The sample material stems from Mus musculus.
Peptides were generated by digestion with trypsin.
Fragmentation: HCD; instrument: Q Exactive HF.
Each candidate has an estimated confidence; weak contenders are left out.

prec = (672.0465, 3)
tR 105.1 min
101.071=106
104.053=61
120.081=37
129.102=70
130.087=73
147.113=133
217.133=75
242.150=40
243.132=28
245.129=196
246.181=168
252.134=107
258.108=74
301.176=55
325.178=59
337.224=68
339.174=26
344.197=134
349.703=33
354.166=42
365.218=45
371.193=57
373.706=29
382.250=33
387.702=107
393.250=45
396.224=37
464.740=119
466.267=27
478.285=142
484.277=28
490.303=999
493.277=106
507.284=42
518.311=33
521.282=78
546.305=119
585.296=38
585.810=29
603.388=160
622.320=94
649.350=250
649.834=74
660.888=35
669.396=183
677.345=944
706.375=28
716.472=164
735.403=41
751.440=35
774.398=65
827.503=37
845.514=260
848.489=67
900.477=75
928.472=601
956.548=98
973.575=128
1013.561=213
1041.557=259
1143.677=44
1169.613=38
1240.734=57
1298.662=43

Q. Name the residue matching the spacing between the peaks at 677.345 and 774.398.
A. Measured gap 97.053 versus residue mass 97.053: a match to proline (P).

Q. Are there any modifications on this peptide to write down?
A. No, nothing to report.

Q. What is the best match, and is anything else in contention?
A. LREFMPPGLQELIPFVK (99%)

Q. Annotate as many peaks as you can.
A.
mz,ion
101.071,Imm-Q
104.053,Imm-M
120.081,Imm-F
129.102,y1-H2O
130.087,y1-NH3
147.113,y1
217.133,int. PF-CO
242.150,int. LQ
243.132,int. EL
245.129,int. PF
246.181,y2
252.134,int. PPG
258.108,int. QE
339.174,b5^2
344.197,int. PFV
365.218,int. PPGL
371.193,int. LQE
387.702,b6^2
393.250,y3
396.224,int. PGLQ
464.740,b8^2
478.285,y8-H2O^2
484.277,int. LQEL
490.303,y4
493.277,int. PPGLQ
518.311,a4
521.282,b9^2
546.305,b4
603.388,y5
622.320,int. PPGLQE
649.350,a5
649.834,b11^2
660.888,y12-NH3^2
669.396,y12^2
677.345,b5
706.375,b12^2
716.472,y6
774.398,b6
827.503,y7-H2O
845.514,y7
900.477,a8
928.472,b8
956.548,y8-NH3
973.575,y8
1013.561,a9
1041.557,b9
1143.677,y10
1169.613,b10
1240.734,y11
1298.662,b11

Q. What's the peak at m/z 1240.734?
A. m/z 1240.734 is labelled y11, which refers to the last 11 residues (PGLQELIPFVK), charge 1+.